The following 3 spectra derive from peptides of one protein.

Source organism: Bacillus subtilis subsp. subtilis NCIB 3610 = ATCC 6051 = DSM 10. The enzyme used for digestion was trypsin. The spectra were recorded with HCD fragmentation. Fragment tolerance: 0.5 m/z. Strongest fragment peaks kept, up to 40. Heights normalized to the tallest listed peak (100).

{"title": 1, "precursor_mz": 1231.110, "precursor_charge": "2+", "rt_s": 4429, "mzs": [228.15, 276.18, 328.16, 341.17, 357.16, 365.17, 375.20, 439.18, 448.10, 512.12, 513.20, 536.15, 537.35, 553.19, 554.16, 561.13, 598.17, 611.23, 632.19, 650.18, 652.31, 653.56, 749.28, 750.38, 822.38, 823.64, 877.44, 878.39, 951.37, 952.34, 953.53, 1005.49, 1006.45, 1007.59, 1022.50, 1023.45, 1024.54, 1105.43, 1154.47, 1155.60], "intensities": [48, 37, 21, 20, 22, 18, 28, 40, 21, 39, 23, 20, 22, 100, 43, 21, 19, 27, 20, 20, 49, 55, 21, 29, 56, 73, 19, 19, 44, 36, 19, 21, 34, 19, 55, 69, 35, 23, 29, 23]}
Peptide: AVFGC(+57.02)TLQQVFGMAEGLVNYTR 0.99
Peak annotations: 276.18 is y2, 357.16 is b4-H2O, 375.20 is b4, 439.18 is y3, 536.15 is y4-NH3, 553.19 is y4, 554.16 is y4+i, 652.31 is y5, 749.28 is b7, 822.38 is y7, 877.44 is b8, 951.37 is y8, 1005.49 is b9, 1022.50 is y9

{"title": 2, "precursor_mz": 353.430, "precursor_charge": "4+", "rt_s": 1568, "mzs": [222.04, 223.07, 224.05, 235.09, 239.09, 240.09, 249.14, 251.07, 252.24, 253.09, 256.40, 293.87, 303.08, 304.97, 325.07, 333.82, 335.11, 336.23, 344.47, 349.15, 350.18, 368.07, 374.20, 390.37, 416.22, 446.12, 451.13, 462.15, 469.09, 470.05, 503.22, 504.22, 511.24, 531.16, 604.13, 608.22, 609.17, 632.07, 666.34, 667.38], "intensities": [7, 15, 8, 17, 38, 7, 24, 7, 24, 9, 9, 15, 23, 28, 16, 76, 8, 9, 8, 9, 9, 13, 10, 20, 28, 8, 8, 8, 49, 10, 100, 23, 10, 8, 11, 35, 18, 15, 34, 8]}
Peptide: THDDYIYSLKR 0.99
Peak annotations: 235.09 is b4^2, 239.09 is b2, 252.24 is y4^2, 303.08 is y2, 333.82 is y5^2, 349.15 is prec-H2O^4, 390.37 is y6^2, 416.22 is y3, 451.13 is b4-H2O, 469.09 is b4, 470.05 is b4+i, 503.22 is y4, 504.22 is y4+i, 632.07 is b5, 666.34 is y5, 667.38 is y5+i

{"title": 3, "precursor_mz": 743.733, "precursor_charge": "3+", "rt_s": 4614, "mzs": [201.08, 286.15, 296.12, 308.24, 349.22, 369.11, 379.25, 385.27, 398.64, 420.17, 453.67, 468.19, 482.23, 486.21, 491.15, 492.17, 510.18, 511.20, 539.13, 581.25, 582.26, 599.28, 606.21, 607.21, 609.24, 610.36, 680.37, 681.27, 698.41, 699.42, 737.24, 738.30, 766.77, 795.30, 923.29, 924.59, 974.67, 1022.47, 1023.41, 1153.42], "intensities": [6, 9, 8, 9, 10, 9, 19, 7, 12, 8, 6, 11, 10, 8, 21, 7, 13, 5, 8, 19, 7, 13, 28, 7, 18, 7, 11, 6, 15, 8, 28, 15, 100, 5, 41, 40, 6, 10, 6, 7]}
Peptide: VTITALVPPLAMVWMDAASSR 0.99
Peak annotations: 201.08 is b2, 286.15 is a3, 296.12 is b3-H2O, 349.22 is y3, 369.11 is y7^2, 420.17 is y4, 468.19 is b5-H2O, 486.21 is b5, 491.15 is y5, 492.17 is y5+i, 539.13 is b11^2, 581.25 is b6-H2O, 582.26 is b6-H2O+i, 599.28 is b6, 606.21 is y6, 607.21 is y6+i, 680.37 is b7-H2O, 681.27 is b7-H2O+i, 698.41 is b7, 699.42 is b7+i, 737.24 is y7, 738.30 is y7+i, 766.77 is y14^2, 795.30 is b8, 923.29 is y8, 1022.47 is y9, 1023.41 is y9+i, 1153.42 is y10

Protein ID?
2,3-dihydroxybenzoate-AMP ligase (dhbE, P40871).

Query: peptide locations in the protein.
THDDYIYSLKR (203-213), VTITALVPPLAMVWMDAASSR (273-293), AVFGCTLQQVFGMAEGLVNYTR (320-341).

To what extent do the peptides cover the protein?
They cover 10% of the protein, 54 of its 539 residues.